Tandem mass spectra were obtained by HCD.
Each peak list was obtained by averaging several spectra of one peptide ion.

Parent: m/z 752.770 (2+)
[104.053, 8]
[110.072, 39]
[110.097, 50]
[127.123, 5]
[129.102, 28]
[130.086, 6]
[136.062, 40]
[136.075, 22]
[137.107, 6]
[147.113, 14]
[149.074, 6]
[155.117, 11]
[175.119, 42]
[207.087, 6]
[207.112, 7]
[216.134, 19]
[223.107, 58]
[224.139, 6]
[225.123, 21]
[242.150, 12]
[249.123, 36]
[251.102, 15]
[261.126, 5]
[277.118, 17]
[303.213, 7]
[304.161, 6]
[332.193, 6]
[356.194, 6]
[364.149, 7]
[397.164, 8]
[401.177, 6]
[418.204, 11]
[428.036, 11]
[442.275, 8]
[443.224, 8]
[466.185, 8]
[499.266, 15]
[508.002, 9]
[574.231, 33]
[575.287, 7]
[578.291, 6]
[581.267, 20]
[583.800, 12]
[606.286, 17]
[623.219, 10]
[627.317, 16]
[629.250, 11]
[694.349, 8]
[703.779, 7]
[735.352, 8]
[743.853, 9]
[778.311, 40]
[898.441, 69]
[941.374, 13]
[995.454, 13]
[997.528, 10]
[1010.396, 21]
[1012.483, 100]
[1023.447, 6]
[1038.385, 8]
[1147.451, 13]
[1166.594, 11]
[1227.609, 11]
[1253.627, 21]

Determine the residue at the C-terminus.
Arginine, symbol R.

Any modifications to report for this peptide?
Yes, specifically phosphorylation on S4, carbamidomethylation on C7 and carbamidomethylation on C8.

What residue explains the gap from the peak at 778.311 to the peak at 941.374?
The match is tyrosine (Y): gap 163.063, residue mass 163.063.

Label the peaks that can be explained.
  175.119 y1
  778.311 y5
  941.374 y6
  623.219 y8++
  397.164 b3
  1010.396 y7-H3PO4
  1147.451 y8-H3PO4
  574.231 y8-H3PO4++
  466.185 b4-H3PO4
  629.250 b5-H3PO4
  703.779 prec-H3PO4++
  104.053 imm(M)
  110.072 imm(H)
  136.075 imm(Y)

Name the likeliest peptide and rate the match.
* MQHS[+79.9663]YPC[+57.0215]C[+57.0215]WR, probability 99%

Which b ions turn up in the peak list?
b3.

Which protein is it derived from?
Isoleucine--tRNA ligase (ileS, P00956), residues 399 to 408.

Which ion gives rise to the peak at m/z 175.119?
You are looking at y1 at m/z 175.119, which corresponds to the last residue (R), charge 1+.